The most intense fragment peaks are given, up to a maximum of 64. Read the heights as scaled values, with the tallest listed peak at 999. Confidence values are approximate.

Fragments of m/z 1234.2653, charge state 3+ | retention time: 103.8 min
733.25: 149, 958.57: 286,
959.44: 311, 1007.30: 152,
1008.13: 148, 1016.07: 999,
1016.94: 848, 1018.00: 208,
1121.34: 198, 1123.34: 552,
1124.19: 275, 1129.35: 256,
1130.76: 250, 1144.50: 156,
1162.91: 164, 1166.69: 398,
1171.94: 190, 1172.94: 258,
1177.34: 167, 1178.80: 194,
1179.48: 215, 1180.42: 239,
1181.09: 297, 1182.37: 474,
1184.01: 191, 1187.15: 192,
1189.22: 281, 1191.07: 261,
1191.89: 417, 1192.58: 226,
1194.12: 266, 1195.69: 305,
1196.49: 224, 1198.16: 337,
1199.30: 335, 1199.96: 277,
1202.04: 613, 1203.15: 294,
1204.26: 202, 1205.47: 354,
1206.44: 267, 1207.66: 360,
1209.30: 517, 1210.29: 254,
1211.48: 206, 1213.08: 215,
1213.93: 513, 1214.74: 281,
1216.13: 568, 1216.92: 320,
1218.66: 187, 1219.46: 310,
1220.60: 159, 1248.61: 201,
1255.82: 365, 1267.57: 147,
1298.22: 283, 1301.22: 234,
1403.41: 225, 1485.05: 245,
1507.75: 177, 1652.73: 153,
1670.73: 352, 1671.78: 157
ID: not identified

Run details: Enzyme used for proteolysis: trypsin. Note that fragmentation was by CID. Fragment masses are of low resolution, good to about 0.5 m/z.